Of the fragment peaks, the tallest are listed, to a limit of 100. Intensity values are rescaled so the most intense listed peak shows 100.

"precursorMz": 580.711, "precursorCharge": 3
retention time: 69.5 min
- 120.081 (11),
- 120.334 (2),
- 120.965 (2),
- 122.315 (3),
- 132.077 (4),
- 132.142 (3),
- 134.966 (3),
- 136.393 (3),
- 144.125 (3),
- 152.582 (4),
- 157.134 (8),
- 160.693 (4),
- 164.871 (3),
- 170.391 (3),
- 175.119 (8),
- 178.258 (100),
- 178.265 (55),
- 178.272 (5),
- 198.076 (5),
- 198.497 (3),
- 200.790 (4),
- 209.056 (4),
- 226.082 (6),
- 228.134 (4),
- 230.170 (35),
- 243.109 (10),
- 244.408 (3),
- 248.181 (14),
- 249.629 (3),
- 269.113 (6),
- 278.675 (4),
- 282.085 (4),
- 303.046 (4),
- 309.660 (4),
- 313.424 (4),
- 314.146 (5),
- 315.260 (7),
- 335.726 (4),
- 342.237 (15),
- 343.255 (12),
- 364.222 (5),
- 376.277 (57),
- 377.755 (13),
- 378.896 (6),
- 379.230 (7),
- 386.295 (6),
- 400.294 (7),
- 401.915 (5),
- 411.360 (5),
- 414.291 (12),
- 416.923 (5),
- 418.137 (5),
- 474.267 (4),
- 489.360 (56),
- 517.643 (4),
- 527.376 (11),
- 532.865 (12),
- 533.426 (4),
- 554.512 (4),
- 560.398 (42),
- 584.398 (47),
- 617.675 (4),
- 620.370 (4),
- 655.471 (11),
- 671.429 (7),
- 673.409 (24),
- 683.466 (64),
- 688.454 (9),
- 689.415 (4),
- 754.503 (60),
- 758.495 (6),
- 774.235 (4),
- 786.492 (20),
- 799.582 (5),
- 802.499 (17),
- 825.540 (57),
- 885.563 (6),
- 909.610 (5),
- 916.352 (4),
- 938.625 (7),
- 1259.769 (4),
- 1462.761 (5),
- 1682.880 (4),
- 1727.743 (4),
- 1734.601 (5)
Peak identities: y1 +K[TMT6plex] 376.277 | y2 +I 489.360 | y3 +A 560.398 | y4 +Q 688.454 | y5 +N 802.499 | b1 +[TMT6plex]-I 343.255 | b2 +A 414.291 | b3 +L 527.376 | b4 +G 584.398 | b5 +V 683.466 | b6 +A 754.503 | b7 +A 825.540 | b8 +I 938.625 | y4-NH3 671.429 | a1 315.260 | a2 386.295 | a5 655.471 | internal-IN 228.134 | internal-NQ 243.109 | internal-NQA 314.146 | tag ion 230.170
Best hit: [TMT6plex]-IALGVAAINQAIK[TMT6plex]
Estimated probability: 99%
Mods: a TMT 6/10/11-plex tag on the N-terminus and a TMT 6/10/11-plex tag on K13
Chemical formula: C74[13C]8H144N18[15N]2O20
Calculated monoisotopic mass: 1739.1075 Da
Bonds covered: 12 of 12
Source protein: Ras GTPase-activating-like protein IQGAP3 isoform X1 (Iqgap3, A0A9J7J4X4)
Protein positions: 610-622
Taxon: Cricetulus griseus
Stretches of unproven order: none

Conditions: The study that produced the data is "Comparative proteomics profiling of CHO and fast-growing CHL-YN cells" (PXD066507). The sample material stems from Cricetulus griseus. Cleaved with trypsin. How were the spectra acquired? On Orbitrap Fusion Lumos, using HCD.